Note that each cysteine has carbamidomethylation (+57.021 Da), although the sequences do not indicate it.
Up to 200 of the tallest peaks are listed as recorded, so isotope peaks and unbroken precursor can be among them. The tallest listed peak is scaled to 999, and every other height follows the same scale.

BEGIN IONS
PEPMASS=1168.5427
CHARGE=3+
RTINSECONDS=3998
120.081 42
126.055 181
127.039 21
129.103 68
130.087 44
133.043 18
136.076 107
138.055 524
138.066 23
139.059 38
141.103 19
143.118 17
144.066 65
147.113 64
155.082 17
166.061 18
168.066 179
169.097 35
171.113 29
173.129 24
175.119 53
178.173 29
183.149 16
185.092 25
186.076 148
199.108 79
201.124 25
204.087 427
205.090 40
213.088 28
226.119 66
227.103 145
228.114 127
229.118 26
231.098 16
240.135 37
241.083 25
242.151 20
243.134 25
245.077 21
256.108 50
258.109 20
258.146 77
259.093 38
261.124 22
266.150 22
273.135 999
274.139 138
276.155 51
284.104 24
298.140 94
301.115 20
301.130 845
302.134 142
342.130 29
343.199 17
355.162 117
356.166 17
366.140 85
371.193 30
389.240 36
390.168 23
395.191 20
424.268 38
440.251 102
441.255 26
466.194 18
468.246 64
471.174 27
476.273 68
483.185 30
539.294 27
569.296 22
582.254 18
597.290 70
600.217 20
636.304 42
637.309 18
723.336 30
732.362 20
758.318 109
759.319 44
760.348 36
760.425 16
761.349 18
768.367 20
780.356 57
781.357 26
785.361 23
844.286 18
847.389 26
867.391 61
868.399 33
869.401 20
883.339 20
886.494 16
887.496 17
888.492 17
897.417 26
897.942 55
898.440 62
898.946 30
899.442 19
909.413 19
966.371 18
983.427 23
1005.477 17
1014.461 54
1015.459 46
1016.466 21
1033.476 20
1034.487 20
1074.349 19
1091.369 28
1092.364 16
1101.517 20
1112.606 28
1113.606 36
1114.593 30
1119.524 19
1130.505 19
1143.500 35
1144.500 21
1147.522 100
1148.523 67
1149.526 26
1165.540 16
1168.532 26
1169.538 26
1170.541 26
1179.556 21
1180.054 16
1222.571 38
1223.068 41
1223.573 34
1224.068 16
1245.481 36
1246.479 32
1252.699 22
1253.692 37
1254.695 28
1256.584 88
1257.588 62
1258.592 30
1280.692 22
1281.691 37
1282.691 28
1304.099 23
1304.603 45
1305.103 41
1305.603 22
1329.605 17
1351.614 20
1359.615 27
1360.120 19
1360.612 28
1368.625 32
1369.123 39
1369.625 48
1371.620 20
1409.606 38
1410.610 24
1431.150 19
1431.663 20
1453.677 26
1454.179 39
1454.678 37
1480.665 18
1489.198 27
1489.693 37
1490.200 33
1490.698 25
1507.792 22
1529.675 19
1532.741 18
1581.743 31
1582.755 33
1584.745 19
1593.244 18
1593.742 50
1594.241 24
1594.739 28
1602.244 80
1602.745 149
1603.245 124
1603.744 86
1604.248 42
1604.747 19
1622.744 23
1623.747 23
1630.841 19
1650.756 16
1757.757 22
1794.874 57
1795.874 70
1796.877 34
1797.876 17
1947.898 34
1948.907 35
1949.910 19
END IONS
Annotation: 273.135 -> a_2 | 301.130 -> b_2 | 1602.745 -> y_30++ iso1 | 227.103 -> int. PE | 302.134 -> b_2 iso1 | 274.139 -> a_2 iso1 | 1603.245 -> y_30++ iso2 | 355.162 -> int. PEAG | 136.076 -> immonium Y | 298.140 -> int. PEA | 1256.584 -> y_11 | 1603.744 -> y_30++ iso3 | 1602.244 -> y_30++ | 199.108 -> int. PE-CO | 258.146 -> y_2-H2O | 597.290 -> int. PEAGIQ[Deamidated] | 1795.874 -> y_16 iso1 | 476.273 -> y_4 | 129.103 -> y_1-H2O | 147.113 -> y_1 | 468.246 -> int. PEAGI | 898.440 -> y_16++ iso1 | 1257.588 -> y_11 iso1 | 867.391 -> y_8 | 1794.874 -> y_16 | 780.356 -> y_7 | 897.942 -> y_16++ | 1014.461 -> y_9 | 276.155 -> y_2 | 1593.742 -> y_30-NH3++ | 1369.625 -> y_25++ iso2 | 1015.459 -> y_9 iso1 | 1304.603 -> y_24++ iso1 | 130.087 -> y_1-NH3 | 636.304 -> y_5 | 120.081 -> immonium F | 1223.068 -> y_23++ iso1 | 1305.103 -> y_24++ iso2 | 1454.179 -> y_27++ iso1 | 1369.123 -> y_25++ iso1 | 424.268 -> int. GRPL | 1222.571 -> y_23++ | 1489.693 -> y_28++ iso1 | 1454.678 -> y_27++ iso2 | 760.348 -> b_14-H2O++ | 389.240 -> y_3 | 1143.500 -> y_10 | 1223.573 -> y_23++ iso2 | 1796.877 -> y_16 iso2 | 1582.755 -> y_14 iso1 | 1490.200 -> y_28++ iso2 | 868.399 -> y_8 iso1 | 1368.625 -> y_25++ | 1581.743 -> y_14 | 898.946 -> y_16++ iso2 | 723.336 -> y_6 | 371.193 -> int. EAGI | 1258.592 -> y_11 iso2 | 171.113 -> int. GI | 1594.739 -> y_30-NH3++ iso2 | 1360.612 -> y_25-H2O++ iso2 | 1359.615 -> y_25-H2O++ | 1489.198 -> y_28++ | 229.118 -> int. LD | 897.417 -> b_8 | 781.357 -> y_7 iso1 | 1168.532 -> prec+++ | 1453.677 -> y_27++ | 243.134 -> int. IQ[Deamidated] | 201.124 -> int. SL | 1490.698 -> y_28++ iso3 | 1594.241 -> y_30-NH3++ iso1 | 173.129 -> int. SL-CO | 390.168 -> int. YPE | 1304.099 -> y_24++ | 1305.603 -> y_24++ iso3 | 261.124 -> int. YP | 1144.500 -> y_10 iso1 | 1016.466 -> y_9 iso2 | 242.151 -> int. AGI | 258.109 -> int. EAG | 869.401 -> y_8 iso2 | 1371.620 -> y_12 | 768.367 -> b_7 | 899.442 -> y_16++ iso3 | 1360.120 -> y_25-H2O++ iso1 | 637.309 -> y_5 iso1 | 1593.244 -> y_30-H2O++ | 133.043 -> immonium C(cam) | 1797.876 -> y_16 iso3 | 143.118 -> int. GI-CO | 356.166 -> int. PEAG iso1 | 1224.068 -> y_23++ iso3
Best match: HYPEAGIQ[Deamidated]YSSTTTGDGRPLDIEFSGSCSLEK
Match confidence: 0.98
PTMs: deamidation on Q8; Chemical formula: C150H227N39O56S; Share of listed intensity explained: 57%; Cleavages seen: 20 of 31; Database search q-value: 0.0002; Protein match: NADH dehydrogenase [ubiquinone] 1 alpha subcomplex subunit 10, mitochondrial (Ndufa10, Q99LC3); Location: 85-116; Organism: Mus musculus; Precursor neutral mass: 3502.606 Da

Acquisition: Sample conditions: organism: Mus musculus; material: brain; treatment: sialidase. Digestion was done with trypsin. The instrument in this experiment was Orbitrap Fusion Lumos; ions were fragmented by HCD.